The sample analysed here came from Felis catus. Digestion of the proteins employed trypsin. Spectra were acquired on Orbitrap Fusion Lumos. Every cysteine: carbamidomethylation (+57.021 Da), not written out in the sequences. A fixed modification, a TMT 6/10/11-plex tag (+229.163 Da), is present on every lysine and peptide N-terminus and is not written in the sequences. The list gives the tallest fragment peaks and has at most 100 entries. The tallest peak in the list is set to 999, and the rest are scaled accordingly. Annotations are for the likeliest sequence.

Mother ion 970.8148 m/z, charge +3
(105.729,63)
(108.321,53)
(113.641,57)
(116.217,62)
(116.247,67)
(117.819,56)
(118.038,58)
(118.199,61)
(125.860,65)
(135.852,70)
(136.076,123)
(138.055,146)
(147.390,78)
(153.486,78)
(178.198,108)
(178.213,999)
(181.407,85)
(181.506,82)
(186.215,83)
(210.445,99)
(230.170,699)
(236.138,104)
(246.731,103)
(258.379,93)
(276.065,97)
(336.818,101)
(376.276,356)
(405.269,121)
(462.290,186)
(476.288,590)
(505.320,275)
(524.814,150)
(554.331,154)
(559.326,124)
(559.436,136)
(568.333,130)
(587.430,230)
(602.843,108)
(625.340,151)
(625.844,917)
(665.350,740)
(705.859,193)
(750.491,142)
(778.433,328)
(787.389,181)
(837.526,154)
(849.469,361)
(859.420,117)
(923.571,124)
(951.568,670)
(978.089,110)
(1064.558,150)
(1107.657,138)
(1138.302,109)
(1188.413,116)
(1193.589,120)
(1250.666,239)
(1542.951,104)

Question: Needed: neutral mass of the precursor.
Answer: 2909.423 Da, obtained as 3 × (m/z − 1.00728).

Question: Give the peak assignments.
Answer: y1 +K at 376.276, y2 +E at 505.320, y3 +C at 665.350, y4 +I at 778.433, y5 +A at 849.469, y7 +SQ at 1064.558, b1 +K at 587.430, b2 +Y at 750.491, b3 +S at 837.526, b4 +N at 951.568, b4²⁺ at 476.288, b5²⁺ +P at 524.814, b6²⁺ +S at 568.333, b7²⁺ +N(deam) at 625.844, b8²⁺ +C at 705.859, b9²⁺ +Y at 787.389, b11²⁺ +SG at 859.420, b6-H2O²⁺ at 559.326, a1 at 559.436, a4 at 923.571, int. N(deam)C at 276.065, Y immonium at 136.076, intact tag at 230.170

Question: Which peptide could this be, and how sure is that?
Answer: KYSNPSN(deam)CYSGESQAICEK 0.99

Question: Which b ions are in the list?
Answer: b1, b2, b3, b4, b5, b6, b7, b8, b9 and b11.

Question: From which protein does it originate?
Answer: Alpha-2-macroglobulin (A2M, A0ABI7YCN6), residues 260 to 278.